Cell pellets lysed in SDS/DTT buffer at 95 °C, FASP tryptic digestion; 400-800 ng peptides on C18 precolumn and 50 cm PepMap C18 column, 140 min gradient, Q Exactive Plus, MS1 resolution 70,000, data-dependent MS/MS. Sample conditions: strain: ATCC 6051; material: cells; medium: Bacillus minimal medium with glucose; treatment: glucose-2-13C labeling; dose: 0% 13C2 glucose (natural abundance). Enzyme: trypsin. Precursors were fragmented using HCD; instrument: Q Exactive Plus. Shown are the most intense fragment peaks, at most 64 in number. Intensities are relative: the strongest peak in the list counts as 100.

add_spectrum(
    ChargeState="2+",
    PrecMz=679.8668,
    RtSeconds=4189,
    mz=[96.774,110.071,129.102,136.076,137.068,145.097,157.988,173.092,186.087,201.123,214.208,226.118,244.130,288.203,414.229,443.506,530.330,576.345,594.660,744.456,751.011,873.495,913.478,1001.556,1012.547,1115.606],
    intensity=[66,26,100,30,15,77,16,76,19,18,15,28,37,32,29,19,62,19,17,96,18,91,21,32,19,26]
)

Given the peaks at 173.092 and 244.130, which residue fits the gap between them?
The residue mass of alanine (A) is 71.037, which matches the gap of 71.038.

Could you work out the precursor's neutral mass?
The value is 1357.719 Da, the product of (m/z − 1.00728) and 2.

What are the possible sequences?
TAANQETILELR - confident

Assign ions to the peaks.
145.097 -> a2, 173.092 -> b2, 186.087 -> internal AN, 226.118 -> b3-H2O, 244.130 -> b3, 288.203 -> y2, 530.330 -> y4, 744.456 -> y6, 1001.556 -> y8, 1115.606 -> y9

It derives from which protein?
Oligopeptide transport ATP-binding protein AppF (appF, P42065, Bacillus subtilis), residues 2 to 13.

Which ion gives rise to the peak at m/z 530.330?
That peak, m/z 530.330, is y4: the last 4 residues (LELR), charge 1+.

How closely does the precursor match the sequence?
With a calculated m/z of 679.8673, the error comes to -0.8 ppm.